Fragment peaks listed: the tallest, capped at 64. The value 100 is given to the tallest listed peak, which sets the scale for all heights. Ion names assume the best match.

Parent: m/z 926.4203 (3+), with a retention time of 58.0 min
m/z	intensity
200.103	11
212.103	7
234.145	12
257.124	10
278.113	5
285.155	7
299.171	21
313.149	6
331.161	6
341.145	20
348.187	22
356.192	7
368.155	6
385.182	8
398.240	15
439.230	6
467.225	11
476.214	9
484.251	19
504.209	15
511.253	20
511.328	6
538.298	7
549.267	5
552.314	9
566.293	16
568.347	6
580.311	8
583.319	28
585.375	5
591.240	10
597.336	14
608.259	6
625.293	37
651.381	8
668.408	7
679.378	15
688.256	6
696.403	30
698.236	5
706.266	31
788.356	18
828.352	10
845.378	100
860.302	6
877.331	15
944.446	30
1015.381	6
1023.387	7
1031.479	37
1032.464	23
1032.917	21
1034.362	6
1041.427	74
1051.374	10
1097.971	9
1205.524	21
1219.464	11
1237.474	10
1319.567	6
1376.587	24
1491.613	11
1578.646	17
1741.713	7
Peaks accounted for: 234.145 y2 +SK | 348.187 y3 +N | 511.253 y4 +Y | 625.293 y5 +N | 313.149 y5(2+) | 788.356 y6 +Y | 845.378 y7 +G | 944.446 y8 +V | 1031.479 y9 +S | 1205.524 y10 +C[Propionamide] | 1319.567 y11 +N | 1376.587 y12 +G | 1491.613 y13 +D | 1578.646 y14 +S | 1741.713 y15 +Y | 1041.427 y19(2+) | 1097.971 y20(2+) +I | 257.124 b3 +GQA | 385.182 b4 +Q | 484.251 b5 +V | 583.319 b6 +V | 696.403 b7 +I | 331.161 y3-17 | 828.352 y7-17 | 1032.917 y19-17(2+) | 368.155 b4-17 | 467.225 b5-17 | 566.293 b6-17 | 679.378 b7-17 | 668.408 a7 | 200.103 int(QA) | 212.103 int(PGG) | 278.113 int(YN) | 299.171 int(AQV) | 341.145 int(PGGE) | 398.240 int(AQVV) | 504.209 int(PGGEY) | 591.240 int(PGGEYS)
Best hit: GQAQVVIPGGEYSDGNC[Propionamide]SVGYNYNSK
Match confidence: 0.90
Formula: C118H177N33O43S | Monoisotopic mass: 2776.2399 Da | Error: -0.3 ppm | Bonds covered: 19 of 25 | Source protein: Putative outer membrane protein (PBR_0630, D8DZM3) | Position in protein: 474-499 | Taxon: Segatella baroniae | Residues the ladder does not order: G1-A3, P8-E11, S25-K26

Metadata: Organism: Segatella baroniae B14. Prevotella bryantii B14 was grown anaerobically with or without monensin (ethanol vehicle control) and sampled over 72 h for label-free proteomics. The design compares monensin-treated and control cultures across time points, with triplicate cultures. Sample details: strain: B14; material: cells; medium: M2-B. Digestion enzyme: trypsin. MS instrument: Q Exactive HF | fragmentation: HCD.